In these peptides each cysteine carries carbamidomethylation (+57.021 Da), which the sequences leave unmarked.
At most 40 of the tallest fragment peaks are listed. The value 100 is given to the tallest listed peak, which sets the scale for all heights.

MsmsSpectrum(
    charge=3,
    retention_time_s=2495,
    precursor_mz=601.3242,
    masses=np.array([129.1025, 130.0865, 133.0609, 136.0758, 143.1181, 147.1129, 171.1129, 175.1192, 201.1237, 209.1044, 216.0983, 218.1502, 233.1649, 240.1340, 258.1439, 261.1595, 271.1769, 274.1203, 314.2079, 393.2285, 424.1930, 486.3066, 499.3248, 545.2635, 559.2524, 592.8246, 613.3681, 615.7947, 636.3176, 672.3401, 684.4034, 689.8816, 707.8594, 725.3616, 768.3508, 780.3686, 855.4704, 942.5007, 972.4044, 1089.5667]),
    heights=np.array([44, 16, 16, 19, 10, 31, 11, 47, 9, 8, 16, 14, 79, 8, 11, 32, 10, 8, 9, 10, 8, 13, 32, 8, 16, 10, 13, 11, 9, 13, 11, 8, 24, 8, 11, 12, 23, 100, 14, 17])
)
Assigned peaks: {"y1-H2O": 129.1025, "y1": 147.1129, "b13(2+)": 707.8594, "b2": 216.0983, "y1-NH3": 130.0865, "b10(2+)": 559.2524, "b12(2+)": 672.3401, "y2-NH3": 258.1439, "b11(2+)": 615.7947, "b4": 424.1930, "y12(2+)": 689.8816}
Possible identities:
* SQAHIDAQEHLLAIQK	90%
Modifications: none
Molecular formula: C78H128N24O25
Calculated mass: 1800.9482 Da
Backbone bonds with an ion: 7 of 15
Protein match: Cyclic nucleotide-binding domain-containing protein (Esi_0173_0022, D7FN16)
Protein's organism: Ectocarpus siliculosus
Order not fixed by the main ion series: S1-Q2, A3-H4, I5-H10, I14-Q15
Likely also present: IFSGNANPALAK (2+, m/z 601.83): y2 218.1502, b2 261.1595, y5 499.3248, y6 613.3681, y7 684.4034, y9 855.4704, y10 942.5007, y11 1089.5667

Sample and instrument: The sample was sourced from Ectocarpus siliculosus. Conditions of this sample: strain: Ec32; material: histones from isolated nuclei; extract: acid-extracted histones, SDS-PAGE gel band, protease digest. Digestion of the proteins employed trypsin. Acquired on Q Exactive HF-X with HCD.